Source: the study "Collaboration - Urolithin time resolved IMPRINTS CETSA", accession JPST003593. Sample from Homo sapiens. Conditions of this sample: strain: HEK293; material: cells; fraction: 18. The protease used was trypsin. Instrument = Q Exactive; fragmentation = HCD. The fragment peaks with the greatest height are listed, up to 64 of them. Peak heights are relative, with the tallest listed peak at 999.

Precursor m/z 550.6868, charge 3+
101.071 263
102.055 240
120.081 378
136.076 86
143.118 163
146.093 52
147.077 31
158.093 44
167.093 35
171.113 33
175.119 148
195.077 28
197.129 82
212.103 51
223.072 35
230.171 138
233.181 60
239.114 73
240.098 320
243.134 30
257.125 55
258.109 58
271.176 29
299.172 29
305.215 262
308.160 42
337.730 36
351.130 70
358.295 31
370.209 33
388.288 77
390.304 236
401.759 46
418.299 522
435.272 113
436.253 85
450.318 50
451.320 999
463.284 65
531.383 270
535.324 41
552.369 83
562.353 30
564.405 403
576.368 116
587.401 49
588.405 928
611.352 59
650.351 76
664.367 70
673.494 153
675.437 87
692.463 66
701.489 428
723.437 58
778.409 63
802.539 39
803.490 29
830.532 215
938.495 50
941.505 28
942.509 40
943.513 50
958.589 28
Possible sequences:
  (tmtpro)-ILGLEQQLK(tmtpro) (very strong)
Monoisotopic mass: 1649.0373 Da
Error: +0.8 ppm
Bond coverage: 8 of 8
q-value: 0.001
Protein's organism: Homo sapiens
Order taken from the database: none
Explained peaks: y1 at 451.320 | y2 at 564.405 | y3 at 692.463 | b1 at 418.299 | b2 at 531.383 | b3 at 588.405 | b4 at 701.489 | b5 at 830.532 | b6 at 958.589 | y3-NH3 at 675.437 | y4-NH3 at 803.490 | a1 at 390.304 | a4 at 673.494 | a5 at 802.539 | internal LG-CO at 143.118 | internal LG at 171.113 | internal EQ-H2O at 240.098 | internal LE at 243.134 | internal QQ at 257.125 | internal EQ at 258.109 | internal QQL at 370.209 | imm. Q at 101.071 | imm. E at 102.055 | intact tag at 305.215